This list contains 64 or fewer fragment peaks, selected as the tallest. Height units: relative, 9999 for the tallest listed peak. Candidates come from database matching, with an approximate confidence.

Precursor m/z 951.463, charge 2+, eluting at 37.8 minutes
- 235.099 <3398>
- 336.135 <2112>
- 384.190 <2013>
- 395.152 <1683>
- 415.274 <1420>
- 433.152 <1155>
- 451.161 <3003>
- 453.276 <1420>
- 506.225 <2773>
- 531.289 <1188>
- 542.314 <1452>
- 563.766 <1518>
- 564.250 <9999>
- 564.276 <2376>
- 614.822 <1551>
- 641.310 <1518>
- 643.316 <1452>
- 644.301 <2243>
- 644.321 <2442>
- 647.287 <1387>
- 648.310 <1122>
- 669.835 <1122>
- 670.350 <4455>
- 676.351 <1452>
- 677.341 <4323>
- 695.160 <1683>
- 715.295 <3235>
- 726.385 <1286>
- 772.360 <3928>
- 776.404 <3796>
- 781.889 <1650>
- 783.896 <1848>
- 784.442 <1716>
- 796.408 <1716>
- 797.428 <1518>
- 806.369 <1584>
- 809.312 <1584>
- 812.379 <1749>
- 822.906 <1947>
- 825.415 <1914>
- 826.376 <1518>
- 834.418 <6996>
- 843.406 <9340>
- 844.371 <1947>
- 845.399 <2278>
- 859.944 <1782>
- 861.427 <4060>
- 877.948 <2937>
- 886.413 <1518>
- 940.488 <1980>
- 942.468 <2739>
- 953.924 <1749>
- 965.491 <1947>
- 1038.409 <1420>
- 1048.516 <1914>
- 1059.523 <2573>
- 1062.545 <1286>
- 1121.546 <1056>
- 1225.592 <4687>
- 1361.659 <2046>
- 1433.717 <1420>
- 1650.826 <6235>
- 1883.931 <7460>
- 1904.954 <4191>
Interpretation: KDAPMTQAPDAVLLDTSE
Chance of being right: 99%
PTMs: none
Share of listed intensity explained: 46%
Bonds covered: 10 of 17
From protein: Cytidylate kinase (cmk, B8H6A7)
Residues: 173-190
Taxon: Caulobacter vibrioides
Measured neutral mass: 1900.911 Da
Specificity: one end was not made by the enzyme
Order taken from the database: K1-T6, P9-A11
Labelled peaks:
ion	m/z
y5	564.250
b8	843.406
b16 2+	834.418
b16-NH3	1650.826
b12	1225.592
y6	677.341
b7	772.360
y7	776.404
y4	451.161
b17 2+	877.948
prec-H2O 2+	942.468
y10	1059.523
b6	644.301
y3	336.135
b16-H2O 2+	825.415
b15 2+	783.896
b11 2+	563.766
b8-NH3	826.376
b14 2+	726.385
y4-H2O	433.152
b13 2+	669.835

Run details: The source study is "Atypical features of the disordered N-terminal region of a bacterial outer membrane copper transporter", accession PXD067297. The specimen is from Caulobacter vibrioides NA1000. Sample conditions: strain: NA1000; medium: PYE. The digestion used trypsin. Instrument used: timsTOF Pro.